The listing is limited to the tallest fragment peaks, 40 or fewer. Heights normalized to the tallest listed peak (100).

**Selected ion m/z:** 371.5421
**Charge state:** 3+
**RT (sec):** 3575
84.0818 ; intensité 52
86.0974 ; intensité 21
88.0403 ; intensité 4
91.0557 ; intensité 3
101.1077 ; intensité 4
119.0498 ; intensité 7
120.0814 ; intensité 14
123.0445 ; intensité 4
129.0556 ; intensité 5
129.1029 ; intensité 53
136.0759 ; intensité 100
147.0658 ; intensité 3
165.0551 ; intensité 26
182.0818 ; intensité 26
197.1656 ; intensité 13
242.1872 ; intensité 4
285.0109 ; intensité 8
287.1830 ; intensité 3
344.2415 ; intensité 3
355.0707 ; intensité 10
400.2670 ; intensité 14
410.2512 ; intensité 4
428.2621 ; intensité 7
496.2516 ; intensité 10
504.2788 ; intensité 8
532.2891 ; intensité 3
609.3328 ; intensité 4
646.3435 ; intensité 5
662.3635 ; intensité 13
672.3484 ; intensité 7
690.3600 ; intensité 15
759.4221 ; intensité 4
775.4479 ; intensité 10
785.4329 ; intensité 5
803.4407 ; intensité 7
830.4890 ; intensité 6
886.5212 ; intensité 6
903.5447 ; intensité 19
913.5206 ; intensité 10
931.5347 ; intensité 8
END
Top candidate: KIFDLRGTY [very strong]
PTMs: none | Formula: C52H81N13O14 | Cleavages seen: 5 of 8 | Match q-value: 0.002 | Species: Homo sapiens | Observed mass: 1111.604 Da | Order taken from the database: K1-I2, F3-D4, R6-G7
Peaks accounted for: 84.0818 [immonium K-NH3]; 86.0974 [immonium L/I]; 88.0403 [immonium D]; 101.1077 [a1+]; 120.0814 [immonium F]; 136.0759 [immonium Y]; 182.0818 [y1+]; 242.1872 [b2+]; 428.2621 [internal LRGT]; 496.2516 [y4+]; 504.2788 [b4+]; 532.2891 [internal FDLR]; 609.3328 [y5+]; 830.4890 [b7+]; 903.5447 [a8+]; 913.5206 [b8-H2O+]; 931.5347 [b8+]

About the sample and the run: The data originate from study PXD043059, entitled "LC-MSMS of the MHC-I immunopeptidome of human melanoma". Sampled organism(s): Homo sapiens. Sample conditions: extract: MHC class I immunoprecipitated peptides. Digestion protocol: none (no protease). These spectra were measured on orbitrap.